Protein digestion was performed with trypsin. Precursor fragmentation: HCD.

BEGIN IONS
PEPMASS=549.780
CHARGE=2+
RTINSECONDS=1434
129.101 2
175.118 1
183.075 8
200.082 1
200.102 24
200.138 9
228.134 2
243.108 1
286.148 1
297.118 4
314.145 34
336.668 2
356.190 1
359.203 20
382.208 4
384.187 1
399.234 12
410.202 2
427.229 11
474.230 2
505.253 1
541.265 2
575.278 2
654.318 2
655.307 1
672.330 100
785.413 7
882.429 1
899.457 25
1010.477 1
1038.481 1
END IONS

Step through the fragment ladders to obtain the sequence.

For precursor m/z 549.780 and charge 2+: neutral mass 1097.545 Da.

y ladder, read from the C-terminal end, beginning with water plus a proton (19.018):
y1 175.118: +156.100 = R
y3 359.203: +184.085 = maybe P + S; order not shown
y4 474.230: +115.027 = D
y5 575.278: +101.048 = T
y6 672.330: +97.052 = P
y7 785.413: +113.083 = L/I
y8 899.457: +114.044 = N
From the end of the y ladder to the whole peptide (MH+): 199.10 = maybe A + Q; order not shown

Start at 1.007 (a proton) and follow the b series from the N-terminus:
b2 200.102: +199.095 = maybe A + Q; order not shown
b3 314.145: +114.043 = N
b4 427.229: +113.084 = L/I

Result: [199.095 Da]NLPTD[184.085 Da]R, incomplete where a mass is shown. Any L could be I.

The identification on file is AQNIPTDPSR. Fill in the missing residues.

199.095 = AQ (calculated 199.096)
184.085 = PS (calculated 184.085)
The peptide's calculated mass is 1097.547 Da.

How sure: very strong, 99%
Ions assigned:
175.118 y1
359.203 y3
474.230 y4
575.278 y5
672.330 y6
336.668 y6(2+)
785.413 y7
899.457 y8
200.102 b2
314.145 b3
427.229 b4
654.318 y6-18
655.307 y6-17
882.429 y8-17
505.253 y9-18(2+)
183.075 b2-17
297.118 b3-17
410.202 b4-17
286.148 a3
399.234 a4
541.265 precursor-17(2+)
200.138 int. NI-28
228.134 int. NI
243.108 int. QN
356.190 int. QNI